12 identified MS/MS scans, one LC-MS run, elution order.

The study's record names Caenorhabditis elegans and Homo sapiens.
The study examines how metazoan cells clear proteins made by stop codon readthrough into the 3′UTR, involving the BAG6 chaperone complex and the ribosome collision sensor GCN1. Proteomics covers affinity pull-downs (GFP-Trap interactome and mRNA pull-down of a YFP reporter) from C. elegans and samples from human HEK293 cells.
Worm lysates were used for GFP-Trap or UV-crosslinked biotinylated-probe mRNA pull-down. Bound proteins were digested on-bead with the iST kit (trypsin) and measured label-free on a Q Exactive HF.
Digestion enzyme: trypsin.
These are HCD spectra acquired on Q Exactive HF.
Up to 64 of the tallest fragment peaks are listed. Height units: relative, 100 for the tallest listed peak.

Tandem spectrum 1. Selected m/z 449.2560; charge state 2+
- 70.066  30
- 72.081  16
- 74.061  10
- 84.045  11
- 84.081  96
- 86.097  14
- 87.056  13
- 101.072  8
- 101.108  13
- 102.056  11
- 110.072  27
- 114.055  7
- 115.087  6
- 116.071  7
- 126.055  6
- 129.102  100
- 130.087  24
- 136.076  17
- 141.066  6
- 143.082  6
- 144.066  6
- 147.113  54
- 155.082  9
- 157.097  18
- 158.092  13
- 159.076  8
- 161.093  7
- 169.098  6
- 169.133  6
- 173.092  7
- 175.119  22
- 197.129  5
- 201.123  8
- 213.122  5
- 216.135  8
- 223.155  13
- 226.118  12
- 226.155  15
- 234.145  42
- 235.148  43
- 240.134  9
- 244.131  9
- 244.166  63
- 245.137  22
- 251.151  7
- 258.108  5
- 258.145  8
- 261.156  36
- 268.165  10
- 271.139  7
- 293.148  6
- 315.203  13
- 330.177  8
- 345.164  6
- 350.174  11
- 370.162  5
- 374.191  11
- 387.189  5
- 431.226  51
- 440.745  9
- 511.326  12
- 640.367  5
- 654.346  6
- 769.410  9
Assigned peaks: 147.113 y1, 244.166 y2, 315.203 y3, 511.326 y5, 640.367 y6, 769.410 y7, 258.145 b2, 387.189 b3, 654.346 b6, 129.102 y1-H2O, 130.087 y1-NH3, 226.155 y2-H2O, 240.134 b2-H2O, 370.162 b3-NH3, 101.108 a1, 440.745 p-NH3++, 268.165 int. PVA, 70.066 imm. P, 72.081 imm. V, 84.045 imm. E-H2O, 84.081 imm. K-NH3, 102.056 imm. E
Putative peptide: KEEPVAPK, probability 0.99
Precursor mass error: +0.8 ppm

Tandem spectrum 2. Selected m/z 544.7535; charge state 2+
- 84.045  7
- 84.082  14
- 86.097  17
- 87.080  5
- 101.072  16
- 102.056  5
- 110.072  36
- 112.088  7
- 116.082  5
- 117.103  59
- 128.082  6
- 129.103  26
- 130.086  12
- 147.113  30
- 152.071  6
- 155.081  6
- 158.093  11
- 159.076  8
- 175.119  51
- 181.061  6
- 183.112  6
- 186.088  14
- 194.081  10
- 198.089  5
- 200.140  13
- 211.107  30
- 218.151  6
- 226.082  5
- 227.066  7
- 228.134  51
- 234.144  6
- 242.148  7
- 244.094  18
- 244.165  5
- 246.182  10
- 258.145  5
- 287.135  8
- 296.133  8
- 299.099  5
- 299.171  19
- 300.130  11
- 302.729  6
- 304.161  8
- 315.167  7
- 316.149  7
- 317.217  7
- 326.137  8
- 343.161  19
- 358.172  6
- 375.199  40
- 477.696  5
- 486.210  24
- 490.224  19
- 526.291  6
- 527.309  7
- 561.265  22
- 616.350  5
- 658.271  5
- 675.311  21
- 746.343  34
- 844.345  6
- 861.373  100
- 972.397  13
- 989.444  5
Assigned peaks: 175.119 y1, 304.161 y2, 375.199 y3, 490.224 y4, 561.265 y5, 675.311 y6, 746.343 y7, 861.373 y8, 228.134 b2, 343.161 b3, 158.093 y1-NH3, 287.135 y2-NH3, 358.172 y3-NH3, 658.271 y6-NH3, 844.345 y8-NH3, 972.397 y9-NH3, 486.210 y9-H2O++, 211.107 b2-NH3, 326.137 b3-NH3, 200.140 a2, 315.167 a3, 186.088 int. AN, 244.094 int. QD, 84.045 imm. E-H2O, 101.072 imm. Q, 102.056 imm. E, 112.088 imm. R-NH3
Putative peptide: VQDANADAER, probability 0.99
Precursor mass error: +2.8 ppm

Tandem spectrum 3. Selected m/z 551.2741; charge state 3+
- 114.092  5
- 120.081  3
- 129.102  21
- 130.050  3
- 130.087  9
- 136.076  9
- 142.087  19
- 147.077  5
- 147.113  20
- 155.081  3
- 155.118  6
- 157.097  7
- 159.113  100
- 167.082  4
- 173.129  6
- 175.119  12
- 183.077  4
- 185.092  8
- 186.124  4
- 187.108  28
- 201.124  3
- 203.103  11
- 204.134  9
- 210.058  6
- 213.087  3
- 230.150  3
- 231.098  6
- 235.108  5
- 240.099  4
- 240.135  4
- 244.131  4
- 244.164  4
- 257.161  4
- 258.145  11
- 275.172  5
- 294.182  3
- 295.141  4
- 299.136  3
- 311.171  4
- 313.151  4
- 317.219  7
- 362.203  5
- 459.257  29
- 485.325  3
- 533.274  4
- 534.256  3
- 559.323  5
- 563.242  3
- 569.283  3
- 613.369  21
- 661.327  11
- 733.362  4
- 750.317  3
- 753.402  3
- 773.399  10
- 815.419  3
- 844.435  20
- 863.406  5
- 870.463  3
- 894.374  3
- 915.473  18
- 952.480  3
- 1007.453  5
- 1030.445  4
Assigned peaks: 147.113 y1, 275.172 y2, 362.203 y3, 459.257 y4, 815.419 y7, 952.480 y8, 569.283 y10++, 661.327 y12++, 733.362 y14++, 187.108 b2, 244.131 b3, 129.102 y1-H2O, 130.087 y1-NH3, 257.161 y2-H2O, 258.145 y2-NH3, 313.151 b4-H2O, 159.113 a2, 157.097 int. VG, 167.082 int. SP-H2O, 185.092 int. SP, 299.136 int. PSN
Putative peptide: SVGSPSNAHNEIPSQK, probability 0.99
Precursor mass error: +2.6 ppm

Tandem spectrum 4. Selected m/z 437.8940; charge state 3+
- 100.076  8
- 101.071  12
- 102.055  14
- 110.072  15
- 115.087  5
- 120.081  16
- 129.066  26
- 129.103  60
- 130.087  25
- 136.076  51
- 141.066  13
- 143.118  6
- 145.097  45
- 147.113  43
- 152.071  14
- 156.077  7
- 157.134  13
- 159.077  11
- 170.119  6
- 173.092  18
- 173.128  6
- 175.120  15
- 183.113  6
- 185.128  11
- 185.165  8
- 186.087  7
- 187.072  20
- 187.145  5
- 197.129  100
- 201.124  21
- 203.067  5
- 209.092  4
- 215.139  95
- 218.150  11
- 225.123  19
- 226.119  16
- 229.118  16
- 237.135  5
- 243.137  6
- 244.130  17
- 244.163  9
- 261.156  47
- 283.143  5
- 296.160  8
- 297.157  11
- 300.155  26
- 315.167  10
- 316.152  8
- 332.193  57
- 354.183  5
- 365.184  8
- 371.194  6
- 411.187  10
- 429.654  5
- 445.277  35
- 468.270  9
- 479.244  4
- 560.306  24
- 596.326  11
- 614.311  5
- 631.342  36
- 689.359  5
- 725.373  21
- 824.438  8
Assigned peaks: 175.120 y1, 468.270 y4, 596.326 y5, 725.373 y6, 824.438 y7, 173.092 b2, 354.183 y6-H2O++, 145.097 a2, 101.071 imm. Q, 102.055 imm. E, 110.072 imm. H
Putative peptide: TASDLVEQGHVR, probability 0.90
Precursor mass error: +1.7 ppm

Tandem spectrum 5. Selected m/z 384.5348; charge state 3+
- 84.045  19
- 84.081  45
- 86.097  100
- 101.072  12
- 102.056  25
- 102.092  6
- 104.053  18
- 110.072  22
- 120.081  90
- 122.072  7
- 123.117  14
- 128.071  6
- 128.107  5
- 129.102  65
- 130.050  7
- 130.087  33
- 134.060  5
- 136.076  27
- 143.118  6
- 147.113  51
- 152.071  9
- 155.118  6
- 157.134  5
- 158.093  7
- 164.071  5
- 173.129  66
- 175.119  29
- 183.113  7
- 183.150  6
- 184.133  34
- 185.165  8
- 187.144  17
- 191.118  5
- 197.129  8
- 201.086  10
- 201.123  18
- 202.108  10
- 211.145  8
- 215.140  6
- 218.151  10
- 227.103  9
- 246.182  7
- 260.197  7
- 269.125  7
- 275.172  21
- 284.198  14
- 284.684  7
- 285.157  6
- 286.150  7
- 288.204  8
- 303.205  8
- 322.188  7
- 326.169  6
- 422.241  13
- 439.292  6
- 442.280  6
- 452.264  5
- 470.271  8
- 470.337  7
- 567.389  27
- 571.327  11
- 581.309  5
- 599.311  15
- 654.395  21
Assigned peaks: 147.113 y1, 218.151 y2, 275.172 y3, 422.241 y4, 286.150 b2, 470.271 b4, 599.311 b5, 129.102 y1-H2O, 130.087 y1-NH3, 201.123 y2-NH3, 269.125 b2-NH3, 191.118 b3-H2O++, 452.264 b4-H2O, 581.309 b5-H2O, 102.056 a1, 442.280 a4, 201.086 int. AE, 84.045 imm. E-H2O, 84.081 imm. K-NH3, 86.097 imm. L/I, 104.053 imm. M, 120.081 imm. F
Putative peptide: ERLAEMFGAK, probability 0.99
Precursor mass error: +1.8 ppm

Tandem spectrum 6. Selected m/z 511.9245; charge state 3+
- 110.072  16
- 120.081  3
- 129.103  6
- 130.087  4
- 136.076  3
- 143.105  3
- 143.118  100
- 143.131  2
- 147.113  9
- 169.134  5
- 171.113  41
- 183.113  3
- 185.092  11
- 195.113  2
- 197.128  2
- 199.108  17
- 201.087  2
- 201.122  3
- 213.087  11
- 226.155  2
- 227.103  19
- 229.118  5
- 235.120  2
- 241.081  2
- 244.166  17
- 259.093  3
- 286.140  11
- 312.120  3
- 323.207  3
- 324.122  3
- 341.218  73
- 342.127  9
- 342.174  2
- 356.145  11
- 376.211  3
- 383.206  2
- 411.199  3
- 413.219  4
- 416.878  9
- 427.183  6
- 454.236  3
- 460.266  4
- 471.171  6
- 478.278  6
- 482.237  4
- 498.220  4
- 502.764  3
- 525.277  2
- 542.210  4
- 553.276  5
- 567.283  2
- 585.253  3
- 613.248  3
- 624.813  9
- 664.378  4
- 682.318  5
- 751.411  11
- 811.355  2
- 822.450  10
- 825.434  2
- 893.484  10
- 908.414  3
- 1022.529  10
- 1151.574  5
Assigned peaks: 147.113 y1, 244.166 y2, 341.218 y3, 478.278 y4, 664.378 y6, 751.411 y7, 376.211 y7++, 822.450 y8, 893.484 y9, 1022.529 y10, 1151.574 y11, 624.813 y12++, 416.878 y12+++, 171.113 b2, 286.140 b3, 129.103 y1-H2O, 130.087 y1-NH3, 226.155 y2-H2O, 323.207 y3-H2O, 460.266 y4-H2O, 502.764 y10-H2O++, 567.283 y11-H2O++, 143.118 a2, 185.092 int. DP-CO, 195.113 int. PP, 199.108 int. PE-CO, 201.087 int. EA, 201.122 int. LD-CO, 213.087 int. DP, 227.103 int. PE, 229.118 int. LD, 235.120 int. HP, 241.081 int. EE-H2O, 259.093 int. EE, 356.145 int. PEE, 411.199 int. SSVH, 427.183 int. PEEA, 471.171 int. DPEE, 498.220 int. PEEAA, 585.253 int. PEEAAS, 110.072 imm. H
Putative peptide: GLDPEEAASSVHPPK, probability 0.99
Precursor mass error: +3.0 ppm

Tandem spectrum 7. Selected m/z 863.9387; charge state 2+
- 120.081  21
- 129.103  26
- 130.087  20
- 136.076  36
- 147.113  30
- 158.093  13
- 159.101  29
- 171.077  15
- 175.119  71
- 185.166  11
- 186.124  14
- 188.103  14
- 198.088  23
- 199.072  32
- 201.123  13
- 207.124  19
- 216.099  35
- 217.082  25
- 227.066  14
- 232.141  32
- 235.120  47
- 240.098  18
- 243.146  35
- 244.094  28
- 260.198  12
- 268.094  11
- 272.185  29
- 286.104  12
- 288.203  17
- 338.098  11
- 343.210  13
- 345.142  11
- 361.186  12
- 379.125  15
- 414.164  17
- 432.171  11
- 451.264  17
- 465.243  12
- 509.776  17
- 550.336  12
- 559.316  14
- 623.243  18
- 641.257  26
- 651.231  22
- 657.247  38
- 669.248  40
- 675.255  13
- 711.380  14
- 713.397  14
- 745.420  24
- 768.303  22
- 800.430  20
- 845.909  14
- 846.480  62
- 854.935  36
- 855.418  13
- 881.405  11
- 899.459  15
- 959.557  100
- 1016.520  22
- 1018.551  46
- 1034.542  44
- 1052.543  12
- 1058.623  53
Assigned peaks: 175.119 y1, 232.141 y2, 361.186 y3, 559.316 y5, 745.420 y7, 846.480 y8, 959.557 y9, 1058.623 y10, 669.248 b6, 768.303 b7, 881.405 b8, 158.093 y1-NH3, 651.231 b6-H2O, 641.257 a6, 854.935 p-H2O++, 855.418 p-NH3++, 451.264 int. HVIT
Putative peptide: ETEDGHVITSVVVEGR, probability 0.99
Precursor mass error: +5.5 ppm

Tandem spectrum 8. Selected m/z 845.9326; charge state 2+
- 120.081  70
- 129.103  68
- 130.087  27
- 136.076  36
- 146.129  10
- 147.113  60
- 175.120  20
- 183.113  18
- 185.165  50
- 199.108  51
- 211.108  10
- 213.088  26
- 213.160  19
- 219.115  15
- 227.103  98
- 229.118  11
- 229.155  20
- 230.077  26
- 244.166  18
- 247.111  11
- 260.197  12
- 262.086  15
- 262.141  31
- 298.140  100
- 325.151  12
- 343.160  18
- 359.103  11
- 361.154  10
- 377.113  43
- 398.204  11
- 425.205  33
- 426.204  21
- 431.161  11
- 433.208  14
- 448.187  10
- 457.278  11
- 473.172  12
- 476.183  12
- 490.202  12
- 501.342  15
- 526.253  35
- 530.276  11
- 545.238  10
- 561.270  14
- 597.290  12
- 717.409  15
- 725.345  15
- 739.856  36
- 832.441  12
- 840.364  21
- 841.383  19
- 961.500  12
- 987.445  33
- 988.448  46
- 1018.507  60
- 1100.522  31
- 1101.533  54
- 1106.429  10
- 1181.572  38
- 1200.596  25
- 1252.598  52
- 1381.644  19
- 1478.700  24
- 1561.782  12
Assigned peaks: 147.113 y1, 260.197 y2, 501.342 y4, 717.409 y6, 832.441 y7, 961.500 y8, 1018.507 y9, 1181.572 y10, 1252.598 y11, 1381.644 y12, 1478.700 y13, 739.856 y13++, 213.160 b2, 129.103 y1-H2O, 130.087 y1-NH3, 185.165 a2, 298.140 int. PEA, 136.076 imm. Y
Putative peptide: LVPEAYGEDSEQLLK, probability 0.99
Precursor mass error: +2.7 ppm

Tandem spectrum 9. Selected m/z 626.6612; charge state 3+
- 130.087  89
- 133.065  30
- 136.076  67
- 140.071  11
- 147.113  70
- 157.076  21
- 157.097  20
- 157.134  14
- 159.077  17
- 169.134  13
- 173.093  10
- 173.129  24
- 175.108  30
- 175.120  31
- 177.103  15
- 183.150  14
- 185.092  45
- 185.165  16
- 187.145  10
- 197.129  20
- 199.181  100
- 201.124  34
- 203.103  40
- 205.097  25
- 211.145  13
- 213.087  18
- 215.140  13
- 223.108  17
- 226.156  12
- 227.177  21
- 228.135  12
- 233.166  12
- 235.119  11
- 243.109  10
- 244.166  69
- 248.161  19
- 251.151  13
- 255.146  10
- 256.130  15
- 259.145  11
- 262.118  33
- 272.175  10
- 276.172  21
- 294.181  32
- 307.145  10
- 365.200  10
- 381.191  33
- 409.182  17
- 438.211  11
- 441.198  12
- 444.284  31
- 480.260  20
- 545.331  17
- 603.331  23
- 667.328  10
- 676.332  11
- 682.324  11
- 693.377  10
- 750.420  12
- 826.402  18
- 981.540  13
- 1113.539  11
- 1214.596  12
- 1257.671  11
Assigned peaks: 147.113 y1, 294.181 y2, 197.129 y3++, 826.402 y7, 1113.539 y10, 1214.596 y11, 676.332 y12++, 227.177 b2, 130.087 y1-NH3, 276.172 y2-H2O, 667.328 y12-H2O++, 199.181 a2, 381.191 int. SGVH
Putative peptide: IIGSGVHTSTVMNGMVFK, probability 0.90
Precursor mass error: +4.2 ppm

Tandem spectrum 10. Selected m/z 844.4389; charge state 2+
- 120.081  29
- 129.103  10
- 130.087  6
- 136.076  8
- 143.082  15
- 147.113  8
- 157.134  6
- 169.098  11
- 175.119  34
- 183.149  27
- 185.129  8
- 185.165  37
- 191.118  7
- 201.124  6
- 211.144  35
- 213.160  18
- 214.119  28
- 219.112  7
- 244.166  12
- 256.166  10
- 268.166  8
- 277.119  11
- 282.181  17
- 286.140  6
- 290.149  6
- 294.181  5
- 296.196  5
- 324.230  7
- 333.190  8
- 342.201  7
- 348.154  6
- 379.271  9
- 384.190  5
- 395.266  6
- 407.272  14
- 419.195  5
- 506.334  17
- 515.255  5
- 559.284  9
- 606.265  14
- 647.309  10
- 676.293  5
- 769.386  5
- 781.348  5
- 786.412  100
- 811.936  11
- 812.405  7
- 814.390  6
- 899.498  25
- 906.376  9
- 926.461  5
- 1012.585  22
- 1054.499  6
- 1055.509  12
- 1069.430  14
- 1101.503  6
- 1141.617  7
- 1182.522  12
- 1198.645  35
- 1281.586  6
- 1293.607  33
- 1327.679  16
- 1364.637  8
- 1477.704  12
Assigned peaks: 175.119 y1, 781.348 y6, 1293.607 y11, 647.309 y11++, 1364.637 y12, 211.144 b2, 324.230 b3, 395.266 b4, 183.149 a2, 282.181 int. PLA, 120.081 imm. F
Putative peptide: LPLAPSSQLFNEESR, probability 0.90
Precursor mass error: +3.3 ppm

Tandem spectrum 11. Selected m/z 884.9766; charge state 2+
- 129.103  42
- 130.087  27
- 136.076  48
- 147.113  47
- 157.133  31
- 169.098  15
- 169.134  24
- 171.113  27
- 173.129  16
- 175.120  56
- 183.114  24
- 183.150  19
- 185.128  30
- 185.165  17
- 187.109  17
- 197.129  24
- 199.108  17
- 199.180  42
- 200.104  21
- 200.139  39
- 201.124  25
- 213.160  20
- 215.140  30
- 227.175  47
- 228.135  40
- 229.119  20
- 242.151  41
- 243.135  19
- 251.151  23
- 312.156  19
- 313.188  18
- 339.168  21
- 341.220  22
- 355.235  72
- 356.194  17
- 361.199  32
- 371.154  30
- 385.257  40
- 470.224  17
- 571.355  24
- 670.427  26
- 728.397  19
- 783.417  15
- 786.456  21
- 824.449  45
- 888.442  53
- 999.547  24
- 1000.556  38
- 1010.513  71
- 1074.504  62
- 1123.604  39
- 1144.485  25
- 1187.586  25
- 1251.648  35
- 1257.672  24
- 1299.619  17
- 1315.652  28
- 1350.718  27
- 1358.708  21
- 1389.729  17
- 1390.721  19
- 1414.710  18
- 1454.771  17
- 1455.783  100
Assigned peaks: 175.120 y1, 385.257 y3, 888.442 y7, 1074.504 y9, 1187.586 y10, 1315.652 y11, 1414.710 y12, 227.175 b2, 355.235 b3, 824.449 y7-CH4SO, 1010.513 y9-CH4SO, 1251.648 y11-CH4SO, 1350.718 y12-CH4SO, 199.180 a2, 341.220 int. LQV, 356.194 int. QVQ
Putative peptide: ILQVQLGEPM[Oxidation]C[Carbamidomethyl]VPIR, probability 0.99
Precursor mass error: +0.6 ppm

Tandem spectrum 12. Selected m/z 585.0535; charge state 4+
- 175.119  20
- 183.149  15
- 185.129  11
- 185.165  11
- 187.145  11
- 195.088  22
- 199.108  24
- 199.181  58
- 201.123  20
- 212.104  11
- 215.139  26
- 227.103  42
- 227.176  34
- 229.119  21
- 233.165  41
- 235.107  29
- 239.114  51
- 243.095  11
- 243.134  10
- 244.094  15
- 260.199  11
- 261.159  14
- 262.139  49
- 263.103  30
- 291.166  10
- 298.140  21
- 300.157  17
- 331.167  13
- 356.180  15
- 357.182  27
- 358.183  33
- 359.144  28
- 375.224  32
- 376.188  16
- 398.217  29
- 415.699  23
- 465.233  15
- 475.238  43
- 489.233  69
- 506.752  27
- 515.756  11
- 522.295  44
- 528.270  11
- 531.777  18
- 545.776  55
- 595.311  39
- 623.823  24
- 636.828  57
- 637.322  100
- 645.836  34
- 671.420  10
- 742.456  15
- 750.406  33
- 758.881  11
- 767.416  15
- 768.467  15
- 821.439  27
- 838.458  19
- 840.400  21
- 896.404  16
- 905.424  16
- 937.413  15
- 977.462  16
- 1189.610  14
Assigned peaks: 262.139 y2, 375.224 y3, 522.295 y4, 637.322 y5, 750.406 y6, 821.439 y7, 261.159 b2, 398.217 b3, 840.400 b7, 977.462 b8, 489.233 b8++, 545.776 b9++, 1189.610 b10, 595.311 b10++, 645.836 b11++, 758.881 b13++, 515.756 y9-NH3++, 636.828 b11-H2O++, 233.165 a2, 185.129 int. AL, 199.108 int. TP, 201.123 int. VT, 227.103 int. PE, 229.119 int. LD, 235.107 int. DF-CO, 244.094 int. EN, 263.103 int. DF, 298.140 int. PEA, 300.157 int. ALD, 376.188 int. LDF
Putative peptide: FIHAENQHLVTPEALDFLDK, probability 0.99
Precursor mass error: +2.1 ppm